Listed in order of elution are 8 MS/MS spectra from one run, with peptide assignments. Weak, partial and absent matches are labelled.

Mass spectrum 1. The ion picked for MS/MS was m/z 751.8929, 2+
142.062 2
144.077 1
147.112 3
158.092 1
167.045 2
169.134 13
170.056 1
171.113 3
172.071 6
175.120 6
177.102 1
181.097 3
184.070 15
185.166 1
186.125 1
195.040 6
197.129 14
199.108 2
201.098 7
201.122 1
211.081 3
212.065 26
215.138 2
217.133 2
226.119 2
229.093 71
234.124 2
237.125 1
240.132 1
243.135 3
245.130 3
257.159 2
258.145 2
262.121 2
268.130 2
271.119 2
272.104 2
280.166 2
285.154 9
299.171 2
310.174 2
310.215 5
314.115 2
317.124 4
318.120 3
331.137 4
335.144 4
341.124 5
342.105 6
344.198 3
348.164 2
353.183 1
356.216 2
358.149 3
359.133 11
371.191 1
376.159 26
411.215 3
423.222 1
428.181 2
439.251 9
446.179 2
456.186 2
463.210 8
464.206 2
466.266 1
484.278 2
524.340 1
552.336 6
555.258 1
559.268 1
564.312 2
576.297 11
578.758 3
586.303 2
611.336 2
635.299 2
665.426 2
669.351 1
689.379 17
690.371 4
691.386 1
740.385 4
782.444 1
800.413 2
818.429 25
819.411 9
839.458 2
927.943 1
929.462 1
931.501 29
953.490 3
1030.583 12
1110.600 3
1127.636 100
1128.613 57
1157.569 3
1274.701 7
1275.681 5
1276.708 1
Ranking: unassigned

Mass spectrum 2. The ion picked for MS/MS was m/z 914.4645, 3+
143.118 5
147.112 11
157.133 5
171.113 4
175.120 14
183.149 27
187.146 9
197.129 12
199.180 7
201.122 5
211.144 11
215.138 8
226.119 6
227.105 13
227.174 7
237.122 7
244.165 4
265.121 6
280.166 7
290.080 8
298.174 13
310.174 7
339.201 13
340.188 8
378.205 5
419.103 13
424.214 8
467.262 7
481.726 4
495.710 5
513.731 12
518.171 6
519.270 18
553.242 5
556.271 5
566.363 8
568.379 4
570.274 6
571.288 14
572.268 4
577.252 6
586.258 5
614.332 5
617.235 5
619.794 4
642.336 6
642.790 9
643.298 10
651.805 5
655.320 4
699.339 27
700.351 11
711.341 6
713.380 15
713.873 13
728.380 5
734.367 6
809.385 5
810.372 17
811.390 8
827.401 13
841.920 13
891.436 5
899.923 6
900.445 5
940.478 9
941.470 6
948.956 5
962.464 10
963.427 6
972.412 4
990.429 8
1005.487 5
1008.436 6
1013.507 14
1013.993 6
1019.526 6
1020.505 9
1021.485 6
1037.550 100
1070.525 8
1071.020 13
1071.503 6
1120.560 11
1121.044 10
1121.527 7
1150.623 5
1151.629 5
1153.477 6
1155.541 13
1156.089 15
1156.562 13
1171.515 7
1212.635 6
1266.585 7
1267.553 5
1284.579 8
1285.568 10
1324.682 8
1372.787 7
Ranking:
  LTTIAVDQ[Deamidated]VDAADGRYEVLFLGTDR with an M+2 precursor - fair, 80%
Assignments:
ion	m/z
y12^2+	713.38
y21^2+	1156.09
y1	175.12
y18^2+	1013.51
y19^2+	1071.02
b3-H2O	298.17
y15^2+	841.92
b2-H2O	197.13
y20^2+	1120.56
y17-NH3^2+	940.48
a2	187.15
b2	215.14
y10	1212.64

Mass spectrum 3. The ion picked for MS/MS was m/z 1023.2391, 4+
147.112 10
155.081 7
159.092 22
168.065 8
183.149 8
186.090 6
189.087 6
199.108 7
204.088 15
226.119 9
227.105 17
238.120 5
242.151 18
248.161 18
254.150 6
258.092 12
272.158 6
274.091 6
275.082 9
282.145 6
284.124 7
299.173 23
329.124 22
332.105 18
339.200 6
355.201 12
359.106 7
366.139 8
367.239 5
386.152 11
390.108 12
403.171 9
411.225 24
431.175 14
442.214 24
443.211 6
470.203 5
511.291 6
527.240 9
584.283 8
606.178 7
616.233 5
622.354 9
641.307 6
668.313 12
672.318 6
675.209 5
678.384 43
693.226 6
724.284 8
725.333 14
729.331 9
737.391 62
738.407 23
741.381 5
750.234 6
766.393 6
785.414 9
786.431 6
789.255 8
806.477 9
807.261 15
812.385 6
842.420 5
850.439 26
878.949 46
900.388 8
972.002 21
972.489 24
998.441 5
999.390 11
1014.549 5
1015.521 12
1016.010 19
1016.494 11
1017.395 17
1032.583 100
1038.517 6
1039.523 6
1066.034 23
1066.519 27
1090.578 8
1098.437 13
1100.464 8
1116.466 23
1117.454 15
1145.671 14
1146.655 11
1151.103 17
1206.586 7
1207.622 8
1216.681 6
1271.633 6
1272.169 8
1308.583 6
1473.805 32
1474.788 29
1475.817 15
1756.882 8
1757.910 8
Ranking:
  DTC[Carbamidomethyl]GGDSGGPLVC[Carbamidomethyl]NGVLQGITSWGPEPC[Carbamidomethyl]ALPEKPAVYTK with an M+2 precursor - good, 90%
Assignments:
ion	m/z
y9	1032.58
y13^2+	737.39
y16^2+	878.95
y6	678.38
y13	1473.81
y15^2+	850.44
int(PC[Carbamidomethyl]AL)	442.21
y3	411.23
b12	1116.47
int(LQG)	299.17
y19^2+	1066.03
imm(W)	159.09
y17^2+	972.00
y2	248.16
int(C[Carbamidomethyl]NG)	332.11
int(LQ)	242.15
int(PE)	227.11
b11	1017.40
y21^2+	1151.10
b9	807.26
y10	1145.67
b12-H2O	1098.44
int(C[Carbamidomethyl]GGD)	390.11
int(PEK)	355.20
int(PC[Carbamidomethyl])	258.09
y18^2+	1015.52
int(PEPC[Carbamidomethyl]AL)	668.31
b11-H2O	999.39
y1	147.11
y7	806.48
int(C[Carbamidomethyl]N)	275.08
int(PEKPAV)	622.35
int(PLVC[Carbamidomethyl]N)	584.28
b9-H2O	789.26
y16	1756.88
b3-H2O	359.11
int(PE-CO)	199.11
y22-NH3^2+	1206.59
b6	606.18
int(GP)	155.08
int(GPE)	284.12
y23^2+	1271.63
int(PLVC[Carbamidomethyl]NG)	641.31
a2	189.09
int(QG)	186.09
b8	750.23
b7	693.23
y11	1216.68
int(WGPE)	470.20
y9-H2O	1014.55
b7-H2O	675.21

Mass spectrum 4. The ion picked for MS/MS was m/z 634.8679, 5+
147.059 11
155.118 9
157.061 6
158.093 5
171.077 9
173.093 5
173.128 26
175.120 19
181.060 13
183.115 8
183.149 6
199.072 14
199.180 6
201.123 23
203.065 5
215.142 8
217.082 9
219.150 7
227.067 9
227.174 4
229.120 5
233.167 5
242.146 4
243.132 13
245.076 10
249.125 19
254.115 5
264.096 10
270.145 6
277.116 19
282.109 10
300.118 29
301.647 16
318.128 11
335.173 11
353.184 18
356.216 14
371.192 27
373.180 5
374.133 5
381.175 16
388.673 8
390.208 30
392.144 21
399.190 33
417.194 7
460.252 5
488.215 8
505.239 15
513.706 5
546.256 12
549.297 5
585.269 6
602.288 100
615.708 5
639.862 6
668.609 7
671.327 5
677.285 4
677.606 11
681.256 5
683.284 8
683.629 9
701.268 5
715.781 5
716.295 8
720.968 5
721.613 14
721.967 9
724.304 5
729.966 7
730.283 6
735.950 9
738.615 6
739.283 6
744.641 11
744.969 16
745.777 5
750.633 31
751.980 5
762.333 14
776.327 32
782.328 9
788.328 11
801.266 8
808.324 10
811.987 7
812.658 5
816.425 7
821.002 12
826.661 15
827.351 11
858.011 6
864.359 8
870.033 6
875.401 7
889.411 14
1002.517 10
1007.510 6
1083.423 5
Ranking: no confident match

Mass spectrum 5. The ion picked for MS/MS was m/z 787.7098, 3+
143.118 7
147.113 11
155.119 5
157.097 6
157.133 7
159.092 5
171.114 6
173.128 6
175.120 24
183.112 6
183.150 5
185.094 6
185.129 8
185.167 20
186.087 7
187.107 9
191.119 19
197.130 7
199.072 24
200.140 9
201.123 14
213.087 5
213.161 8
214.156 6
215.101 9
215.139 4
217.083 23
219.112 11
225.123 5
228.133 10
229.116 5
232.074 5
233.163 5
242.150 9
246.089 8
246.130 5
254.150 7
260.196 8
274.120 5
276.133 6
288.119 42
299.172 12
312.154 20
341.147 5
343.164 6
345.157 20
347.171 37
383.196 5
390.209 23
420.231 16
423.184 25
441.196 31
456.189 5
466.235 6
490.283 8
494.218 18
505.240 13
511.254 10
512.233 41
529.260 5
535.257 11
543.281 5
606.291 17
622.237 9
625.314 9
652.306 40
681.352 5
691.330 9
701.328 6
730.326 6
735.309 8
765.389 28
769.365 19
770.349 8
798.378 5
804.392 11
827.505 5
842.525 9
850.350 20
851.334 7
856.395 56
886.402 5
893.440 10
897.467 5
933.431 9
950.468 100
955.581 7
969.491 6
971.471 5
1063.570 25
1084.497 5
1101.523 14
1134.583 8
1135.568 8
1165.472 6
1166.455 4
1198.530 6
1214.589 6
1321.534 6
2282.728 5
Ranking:
  AFQIC[Carbamidomethyl]AIMNLDNISYADC[Carbamidomethyl]LK with an M+1 precursor - good, 90%
Assignments:
ion	m/z
y7	856.40
b3	347.17
a2	191.12
y6	769.37
y5	606.29
y3	420.23
b2	219.11
y1	147.11
y4	535.26
b7	804.39
b6	691.33
y13-NH3^2+	770.35
y2	260.20
y10	1198.53

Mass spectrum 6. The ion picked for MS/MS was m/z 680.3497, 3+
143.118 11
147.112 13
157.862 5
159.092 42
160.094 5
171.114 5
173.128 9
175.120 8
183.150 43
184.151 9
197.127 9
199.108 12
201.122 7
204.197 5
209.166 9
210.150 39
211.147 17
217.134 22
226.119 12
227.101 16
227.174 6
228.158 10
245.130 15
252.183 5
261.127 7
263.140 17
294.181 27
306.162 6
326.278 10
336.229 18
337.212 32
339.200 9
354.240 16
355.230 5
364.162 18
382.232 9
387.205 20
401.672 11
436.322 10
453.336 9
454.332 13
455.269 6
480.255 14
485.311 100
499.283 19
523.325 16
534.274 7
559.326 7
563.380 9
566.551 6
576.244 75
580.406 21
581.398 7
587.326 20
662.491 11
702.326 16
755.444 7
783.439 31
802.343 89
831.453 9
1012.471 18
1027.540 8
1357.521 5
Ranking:
  GILM[Oxidation]GVPVPFPIPEPDGC[Carbamidomethyl]K - good, 90%
Assignments:
ion	m/z
y7	802.34
y5	576.24
b8	783.44
int(PVP)	294.18
b6	587.33
y9	1012.47
y3	364.16
b6-CH4SO	523.33
y1	147.11
a2	143.12
y7^2+	401.67
a6	559.33
a8	755.44
b2	171.11

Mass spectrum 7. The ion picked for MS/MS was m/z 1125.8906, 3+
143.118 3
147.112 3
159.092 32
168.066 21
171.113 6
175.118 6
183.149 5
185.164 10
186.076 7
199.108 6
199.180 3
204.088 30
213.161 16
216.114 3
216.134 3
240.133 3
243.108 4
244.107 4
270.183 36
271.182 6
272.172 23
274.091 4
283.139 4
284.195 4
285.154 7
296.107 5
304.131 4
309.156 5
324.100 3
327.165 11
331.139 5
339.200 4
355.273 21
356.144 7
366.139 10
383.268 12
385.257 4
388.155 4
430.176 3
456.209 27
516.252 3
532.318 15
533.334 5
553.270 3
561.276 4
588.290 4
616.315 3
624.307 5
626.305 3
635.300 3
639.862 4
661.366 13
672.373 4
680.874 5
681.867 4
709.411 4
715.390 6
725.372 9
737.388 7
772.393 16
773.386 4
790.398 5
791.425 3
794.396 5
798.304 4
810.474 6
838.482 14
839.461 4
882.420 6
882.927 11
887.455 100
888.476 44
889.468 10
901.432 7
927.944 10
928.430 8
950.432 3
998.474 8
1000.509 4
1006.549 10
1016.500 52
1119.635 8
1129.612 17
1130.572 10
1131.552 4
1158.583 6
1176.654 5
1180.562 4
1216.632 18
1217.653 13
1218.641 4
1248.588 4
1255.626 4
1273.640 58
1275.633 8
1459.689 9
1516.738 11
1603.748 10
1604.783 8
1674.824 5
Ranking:
  VLGLPTQEPALGTTC[Carbamidomethyl]YASGWGSIEPEEFLRP - firm, 99%
Assignments:
ion	m/z
y7	887.46
y11	1273.64
y8	1016.50
b3	270.18
imm(W)	159.09
int(PTQE)	456.21
y2	272.17
y10	1216.63
b2	213.16
y6-H2O	772.39
y4	532.32
b8	838.48
y5	661.37
b4	383.27
y13	1516.74
int(PTQ)	327.17
a2	185.16
b10	1006.55
y14	1603.75
b11	1119.64
y8-H2O	998.47
int(EPE)	356.14
a8	810.47
int(LG)	171.11
int(PT)	199.11
y6	790.40
y15	1674.82
b12	1176.65
int(PTQ-H2O)	309.16
int(SGW)	331.14
int(C[Carbamidomethyl]Y-CO)	296.11
y3	385.26
b7	709.41
y6-NH3	773.39
int(GW)	244.11
int(LGL)	284.20
int(PALG)	339.20
y11-H2O	1255.63
int(C[Carbamidomethyl]Y)	324.10
int(GW-CO)	216.11
int(LG-CO)	143.12

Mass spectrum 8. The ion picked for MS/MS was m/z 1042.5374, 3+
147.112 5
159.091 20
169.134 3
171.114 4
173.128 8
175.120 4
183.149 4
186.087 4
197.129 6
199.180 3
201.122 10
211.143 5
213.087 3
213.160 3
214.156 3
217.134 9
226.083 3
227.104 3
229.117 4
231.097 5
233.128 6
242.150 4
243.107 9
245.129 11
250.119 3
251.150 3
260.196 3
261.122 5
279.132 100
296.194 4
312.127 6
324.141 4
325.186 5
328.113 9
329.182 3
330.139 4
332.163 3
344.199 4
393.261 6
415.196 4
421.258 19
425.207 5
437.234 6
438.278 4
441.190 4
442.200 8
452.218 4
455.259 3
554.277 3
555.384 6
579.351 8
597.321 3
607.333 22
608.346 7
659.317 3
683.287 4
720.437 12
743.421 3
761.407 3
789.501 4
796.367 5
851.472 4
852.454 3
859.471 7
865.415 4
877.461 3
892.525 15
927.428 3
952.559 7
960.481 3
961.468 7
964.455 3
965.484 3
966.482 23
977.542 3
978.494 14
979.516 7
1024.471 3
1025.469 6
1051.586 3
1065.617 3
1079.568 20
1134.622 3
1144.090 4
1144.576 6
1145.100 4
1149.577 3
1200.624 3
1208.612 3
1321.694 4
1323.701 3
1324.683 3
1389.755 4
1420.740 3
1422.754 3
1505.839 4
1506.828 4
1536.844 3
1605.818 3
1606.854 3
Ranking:
  AVIHWIMDIPFVLSANLHGGDLVANYPY - good, 90%
Assignments:
ion	m/z
y2	279.13
b8	966.48
b5	607.33
b9	1079.57
imm(W)	159.09
b4	421.26
y3	442.20
a4	393.26
y2-H2O	261.12
b7	851.47
b2	171.11
b21^2+	1144.09
int(PFV)	344.20
b11	1323.70
b22^2+	1200.62
b12	1422.75

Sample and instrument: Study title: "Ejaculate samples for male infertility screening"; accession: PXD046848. The sample originates from Homo sapiens. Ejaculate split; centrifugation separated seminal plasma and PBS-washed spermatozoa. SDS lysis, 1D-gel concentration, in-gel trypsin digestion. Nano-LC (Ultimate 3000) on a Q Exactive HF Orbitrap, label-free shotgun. Sample details: material: seminal plasma; clinical group: healthy normozoospermic fertile. Proteolysis: trypsin. The instrument was Q Exactive HF.